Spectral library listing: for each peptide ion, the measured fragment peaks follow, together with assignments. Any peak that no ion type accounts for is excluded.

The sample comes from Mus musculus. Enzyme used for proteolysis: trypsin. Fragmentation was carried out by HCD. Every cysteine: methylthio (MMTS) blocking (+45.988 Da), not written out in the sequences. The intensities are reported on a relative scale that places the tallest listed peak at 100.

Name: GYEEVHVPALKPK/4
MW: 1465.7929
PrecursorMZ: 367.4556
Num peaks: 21
147.113 8 y1
193.097 100 a2
221.092 8 b2
226.155 19 y2-H2O
227.139 3 y2-NH3
244.166 52 y2
282.181 18 internal PAL
297.192 5 y8^3+
327.221 30 y6^2+
336.203 8 internal VHV
354.250 3 y3-H2O
372.261 17 y3
410.276 16 internal PALK
445.285 5 y8^2+
465.245 4 internal EVHV
485.345 19 y4
495.220 18 internal EEVH
556.382 21 y5
603.324 12 b11-H2O^2+
653.434 40 y6
752.503 6 y7
Confidence in the match: 0.99